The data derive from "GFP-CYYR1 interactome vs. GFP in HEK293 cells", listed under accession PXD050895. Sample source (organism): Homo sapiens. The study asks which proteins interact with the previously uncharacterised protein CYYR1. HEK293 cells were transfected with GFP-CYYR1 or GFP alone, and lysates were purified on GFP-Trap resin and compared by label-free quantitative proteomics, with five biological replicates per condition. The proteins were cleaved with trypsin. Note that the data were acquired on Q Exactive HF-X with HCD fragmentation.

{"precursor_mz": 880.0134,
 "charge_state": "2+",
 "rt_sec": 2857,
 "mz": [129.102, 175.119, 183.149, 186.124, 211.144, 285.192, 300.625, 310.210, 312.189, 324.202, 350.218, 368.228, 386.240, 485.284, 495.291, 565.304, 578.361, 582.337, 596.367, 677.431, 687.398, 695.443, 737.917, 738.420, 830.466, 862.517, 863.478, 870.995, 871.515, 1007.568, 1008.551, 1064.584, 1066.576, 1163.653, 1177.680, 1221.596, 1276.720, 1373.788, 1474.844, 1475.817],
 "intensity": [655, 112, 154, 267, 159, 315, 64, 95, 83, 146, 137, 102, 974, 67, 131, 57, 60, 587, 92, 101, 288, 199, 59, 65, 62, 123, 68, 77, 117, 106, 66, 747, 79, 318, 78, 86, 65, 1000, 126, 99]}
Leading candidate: VGKTPIVGQPSIPGGPVR, 99%
Modified residues: none
Bond coverage: 9 of 17
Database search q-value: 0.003
Protein: Alpha-2-HS-glycoprotein (AHSG, P12763)
Taxon: Bos taurus
Measured neutral mass: 1758.012 Da
Cleavage: one end was not made by the enzyme
Fragment assignments:
m/z 129.102: a2
m/z 175.119: y1
m/z 183.149: int. PI-CO
m/z 186.124: int. GK
m/z 211.144: int. PI
m/z 285.192: b3
m/z 310.210: int. PIV
m/z 312.189: int. TPI
m/z 368.228: b4-H2O
m/z 386.240: b4
m/z 485.284: y5
m/z 495.291: int. PIVGQ
m/z 565.304: y6-NH3
m/z 578.361: b6-H2O
m/z 582.337: y6
m/z 596.367: b6
m/z 677.431: b7-H2O
m/z 687.398: y14++
m/z 695.443: b7
m/z 737.917: y15++
m/z 738.420: y15++ isotope
m/z 862.517: b9-H2O
m/z 870.995: p-H2O++
m/z 871.515: p-NH3++
m/z 1007.568: y10
m/z 1064.584: y11
m/z 1163.653: y12
m/z 1177.680: b12
m/z 1276.720: y13
m/z 1373.788: y14
m/z 1474.844: y15